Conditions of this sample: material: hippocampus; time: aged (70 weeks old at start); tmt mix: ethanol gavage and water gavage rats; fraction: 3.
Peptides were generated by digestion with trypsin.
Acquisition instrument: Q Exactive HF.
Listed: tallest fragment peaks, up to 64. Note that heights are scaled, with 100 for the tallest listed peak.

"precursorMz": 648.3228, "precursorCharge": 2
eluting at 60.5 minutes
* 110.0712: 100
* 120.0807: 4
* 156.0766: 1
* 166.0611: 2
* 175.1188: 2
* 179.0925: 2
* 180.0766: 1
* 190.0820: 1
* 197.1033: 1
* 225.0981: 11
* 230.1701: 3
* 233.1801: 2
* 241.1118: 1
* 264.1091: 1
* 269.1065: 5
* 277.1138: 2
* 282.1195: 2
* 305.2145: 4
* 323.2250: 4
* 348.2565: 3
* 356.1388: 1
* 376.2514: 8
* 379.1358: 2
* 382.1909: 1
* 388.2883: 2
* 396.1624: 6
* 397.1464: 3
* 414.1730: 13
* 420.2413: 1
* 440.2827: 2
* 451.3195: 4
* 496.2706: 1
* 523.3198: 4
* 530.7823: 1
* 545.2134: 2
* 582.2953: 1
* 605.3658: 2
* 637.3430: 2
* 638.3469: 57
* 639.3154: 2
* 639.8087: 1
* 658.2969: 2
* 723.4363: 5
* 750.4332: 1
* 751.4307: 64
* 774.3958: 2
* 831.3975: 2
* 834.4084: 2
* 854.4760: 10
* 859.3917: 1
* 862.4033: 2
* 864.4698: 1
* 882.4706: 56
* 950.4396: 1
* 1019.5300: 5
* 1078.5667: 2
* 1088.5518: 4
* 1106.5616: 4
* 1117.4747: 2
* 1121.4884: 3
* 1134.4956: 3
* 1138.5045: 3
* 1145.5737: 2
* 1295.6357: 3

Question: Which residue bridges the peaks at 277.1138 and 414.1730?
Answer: The peaks are 137.0592 apart, matching histidine (H) with residue mass 137.0589.

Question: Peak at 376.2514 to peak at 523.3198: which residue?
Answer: With a residue mass of 147.0684, phenylalanine (F) matches the gap of 147.0684.

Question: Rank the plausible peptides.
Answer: [+304.2071]-AFDLMHSGN
Conf.: secure
Next best: none

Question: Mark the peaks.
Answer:
110.07  imm(H)
120.08  imm(F)
190.08  y2
197.10  int HS-CO
225.10  int HS
241.11  int MH-CO
264.11  int HSG-H2O
269.11  int MH
277.11  y3
282.12  int HSG
305.21  intact tag
348.26  a1
356.14  int MHS
376.25  b1
382.19  int LMH
396.16  y4-H2O
397.15  y4-NH3
414.17  y4
523.32  b2
545.21  y5
582.30  b8++
638.35  b3
639.32  precursor-H2O++
639.81  precursor-NH3++
658.30  y6
723.44  a4
751.43  b4
854.48  a5
882.47  b5
1019.53  b6
1078.57  a7
1088.55  b7-H2O
1106.56  b7
1145.57  b8-H2O
1295.64  precursor

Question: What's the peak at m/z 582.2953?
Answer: m/z 582.2953 represents b8++, namely the first 8 residues (AFDLMHSG), charge 2+.